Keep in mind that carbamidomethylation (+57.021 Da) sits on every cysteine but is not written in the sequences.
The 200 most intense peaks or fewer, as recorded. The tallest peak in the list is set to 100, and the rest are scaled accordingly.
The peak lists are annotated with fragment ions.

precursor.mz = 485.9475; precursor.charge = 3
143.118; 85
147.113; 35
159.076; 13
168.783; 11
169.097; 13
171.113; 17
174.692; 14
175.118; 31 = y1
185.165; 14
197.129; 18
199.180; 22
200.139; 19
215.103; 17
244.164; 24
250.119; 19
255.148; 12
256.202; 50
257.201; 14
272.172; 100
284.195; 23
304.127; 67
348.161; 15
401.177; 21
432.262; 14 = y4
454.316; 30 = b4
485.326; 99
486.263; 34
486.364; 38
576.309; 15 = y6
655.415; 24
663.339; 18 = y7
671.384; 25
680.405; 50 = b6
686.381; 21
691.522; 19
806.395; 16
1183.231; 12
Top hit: RVVVPELSSGVASR
ID confidence: fairly confident
Molecular formula: C62H110N20O20; Error: +0.1 ppm; Explained intensity: 15%; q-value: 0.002; Protein: PH-interacting protein (PHIP, F1MPF7); Location: 702-715; Taxon: Bos taurus

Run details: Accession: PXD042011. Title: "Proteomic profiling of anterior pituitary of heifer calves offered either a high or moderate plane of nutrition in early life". Biological source: Bos taurus. Conditions of this sample: material: anterior pituitary; treatment: high plane of nutrition; time: 21 weeks of age. Proteins were cut into peptides with trypsin. MS2 spectra: HCD, acquired on Q Exactive HF.